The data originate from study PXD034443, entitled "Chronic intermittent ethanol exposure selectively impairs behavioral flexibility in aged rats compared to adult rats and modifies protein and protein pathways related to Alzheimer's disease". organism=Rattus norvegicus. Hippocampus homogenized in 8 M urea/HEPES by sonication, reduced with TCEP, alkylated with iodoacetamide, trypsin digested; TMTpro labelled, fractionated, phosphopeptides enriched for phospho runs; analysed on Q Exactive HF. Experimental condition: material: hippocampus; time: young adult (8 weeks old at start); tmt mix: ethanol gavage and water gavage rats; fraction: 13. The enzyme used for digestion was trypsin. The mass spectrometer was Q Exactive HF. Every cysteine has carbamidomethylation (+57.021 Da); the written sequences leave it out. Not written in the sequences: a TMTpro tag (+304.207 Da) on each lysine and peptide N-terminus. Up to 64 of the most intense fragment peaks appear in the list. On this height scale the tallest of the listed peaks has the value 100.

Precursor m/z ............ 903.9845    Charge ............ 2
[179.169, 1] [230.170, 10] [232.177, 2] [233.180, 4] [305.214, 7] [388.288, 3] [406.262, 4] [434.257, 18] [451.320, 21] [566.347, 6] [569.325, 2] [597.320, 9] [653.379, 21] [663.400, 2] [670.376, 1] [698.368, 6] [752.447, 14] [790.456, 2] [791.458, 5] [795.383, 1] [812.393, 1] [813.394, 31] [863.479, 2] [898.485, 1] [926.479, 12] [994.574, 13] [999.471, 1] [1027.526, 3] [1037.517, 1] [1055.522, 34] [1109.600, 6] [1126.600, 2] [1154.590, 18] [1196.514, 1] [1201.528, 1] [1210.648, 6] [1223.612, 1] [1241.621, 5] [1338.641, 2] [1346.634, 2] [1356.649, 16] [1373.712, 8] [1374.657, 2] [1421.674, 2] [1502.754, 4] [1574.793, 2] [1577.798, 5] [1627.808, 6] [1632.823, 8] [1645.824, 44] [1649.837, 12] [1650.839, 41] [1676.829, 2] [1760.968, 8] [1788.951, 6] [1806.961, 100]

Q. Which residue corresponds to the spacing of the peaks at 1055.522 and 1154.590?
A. Subtraction gives 99.068, which matches the residue mass of valine (V) (99.068).

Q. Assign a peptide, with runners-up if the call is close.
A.
  EYTDLEVSDK - 99%

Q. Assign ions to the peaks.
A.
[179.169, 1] [unassigned] [230.170, 10] [unassigned] [232.177, 2] [unassigned] [233.180, 4] [unassigned] [305.214, 7] [intact tag] [388.288, 3] [unassigned] [406.262, 4] [a1] [434.257, 18] [b1] [451.320, 21] [y1] [566.347, 6] [y2] [569.325, 2] [a2] [597.320, 9] [b2] [653.379, 21] [y3] [663.400, 2] [unassigned] [670.376, 1] [a3] [698.368, 6] [b3] [752.447, 14] [y4] [790.456, 2] [unassigned] [791.458, 5] [unassigned] [795.383, 1] [b4-18] [812.393, 1] [unassigned] [813.394, 31] [b4] [863.479, 2] [y5-18] [898.485, 1] [a5] [926.479, 12] [b5] [994.574, 13] [y6] [999.471, 1] [unassigned] [1027.526, 3] [a6] [1037.517, 1] [b6-18] [1055.522, 34] [b6] [1109.600, 6] [y7] [1126.600, 2] [a7] [1154.590, 18] [b7] [1196.514, 1] [unassigned] [1201.528, 1] [unassigned] [1210.648, 6] [y8] [1223.612, 1] [b8-18] [1241.621, 5] [b8] [1338.641, 2] [b9-18] [1346.634, 2] [unassigned] [1356.649, 16] [b9] [1373.712, 8] [y9] [1374.657, 2] [unassigned] [1421.674, 2] [unassigned] [1502.754, 4] [unassigned] [1574.793, 2] [unassigned] [1577.798, 5] [unassigned] [1627.808, 6] [unassigned] [1632.823, 8] [unassigned] [1645.824, 44] [unassigned] [1649.837, 12] [unassigned] [1650.839, 41] [unassigned] [1676.829, 2] [unassigned] [1760.968, 8] [unassigned] [1788.951, 6] [unassigned] [1806.961, 100] [precursor]

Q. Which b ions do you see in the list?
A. b1, b2, b3, b4, b5, b6, b7, b8 and b9.